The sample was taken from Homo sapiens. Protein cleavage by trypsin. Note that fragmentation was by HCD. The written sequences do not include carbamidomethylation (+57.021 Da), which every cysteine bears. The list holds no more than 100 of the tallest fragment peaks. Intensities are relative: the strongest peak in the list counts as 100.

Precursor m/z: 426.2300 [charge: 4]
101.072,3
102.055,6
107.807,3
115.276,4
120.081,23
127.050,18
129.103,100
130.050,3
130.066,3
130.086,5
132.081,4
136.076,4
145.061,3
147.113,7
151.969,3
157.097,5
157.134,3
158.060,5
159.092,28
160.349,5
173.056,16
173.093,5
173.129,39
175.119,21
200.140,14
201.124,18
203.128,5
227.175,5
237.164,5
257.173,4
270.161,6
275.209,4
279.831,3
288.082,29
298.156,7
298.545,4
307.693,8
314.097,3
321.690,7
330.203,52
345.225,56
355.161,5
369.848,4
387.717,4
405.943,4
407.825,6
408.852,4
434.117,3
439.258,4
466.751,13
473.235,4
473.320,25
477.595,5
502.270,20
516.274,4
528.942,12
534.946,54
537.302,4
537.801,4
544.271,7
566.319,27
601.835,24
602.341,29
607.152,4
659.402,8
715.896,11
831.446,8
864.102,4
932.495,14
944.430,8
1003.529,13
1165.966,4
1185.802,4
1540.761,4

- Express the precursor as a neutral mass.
  Subtract 1.00728 from the m/z and multiply the result by 4: 1700.891 Da.

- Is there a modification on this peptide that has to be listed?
  No, nothing to report.

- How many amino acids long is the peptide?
  Length: 16 residues.

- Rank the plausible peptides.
  VGDDIAKATGDWKGLR (prob. 99%)

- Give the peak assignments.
  a2 at 129.103, int. GD-CO at 145.061, b2 at 157.097, immonium W at 159.092, int. GD at 173.056, int. AT at 173.093, y1 at 175.119, int. AK at 200.140, y4(2+) at 237.164, int. GDD at 288.082, y5-NH3(2+) at 321.690, y5(2+) at 330.203, y3 at 345.225, y6(2+) at 387.717, y12(3+) at 439.258, y8(2+) at 466.751, y4 at 473.320, y13(3+) at 477.595, y9(2+) at 502.270, y15(3+) at 534.946, y10(2+) at 566.319, y11(2+) at 601.835, y11(2+) M+1 at 602.341, y5 at 659.402, y13(2+) at 715.896, y7 at 831.446, y8 at 932.495, y9 at 1003.529